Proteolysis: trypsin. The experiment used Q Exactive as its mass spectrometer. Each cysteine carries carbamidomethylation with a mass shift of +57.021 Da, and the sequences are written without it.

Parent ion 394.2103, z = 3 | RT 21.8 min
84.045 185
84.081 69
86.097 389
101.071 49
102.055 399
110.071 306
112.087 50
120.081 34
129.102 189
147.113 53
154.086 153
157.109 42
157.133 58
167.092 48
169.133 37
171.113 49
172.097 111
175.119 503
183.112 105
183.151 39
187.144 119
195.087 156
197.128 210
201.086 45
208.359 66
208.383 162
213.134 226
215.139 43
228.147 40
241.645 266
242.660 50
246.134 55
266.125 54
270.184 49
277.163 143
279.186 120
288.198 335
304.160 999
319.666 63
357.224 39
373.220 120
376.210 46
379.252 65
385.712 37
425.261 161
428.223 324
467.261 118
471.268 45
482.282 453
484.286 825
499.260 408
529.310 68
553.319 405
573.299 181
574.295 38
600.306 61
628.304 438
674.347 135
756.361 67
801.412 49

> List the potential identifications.
ARAEAEAGHIR
Est. probability: 0.99

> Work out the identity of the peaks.
imm E-H2O 84.045, imm L/I 86.097, imm E 102.055, imm H 110.071, imm R-NH3 112.087, y1-H2O 157.109, int. GH-CO 167.092, y1 175.119, int. GH 195.087, int. AE 201.086, y3++ 213.134, b2 228.147, y4++ 241.645, int. AGH 266.125, y5++ 277.163, y2 288.198, y3 425.261, b4 428.223, a5 471.268, y4 482.282, b5 499.260, y5 553.319, a6 600.306, b6 628.304, b8 756.361

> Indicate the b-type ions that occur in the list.
b2, b4, b5, b6 and b8.

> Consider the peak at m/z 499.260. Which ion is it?
m/z 499.260 represents b5, namely the first 5 residues (ARAEA), charge 1+.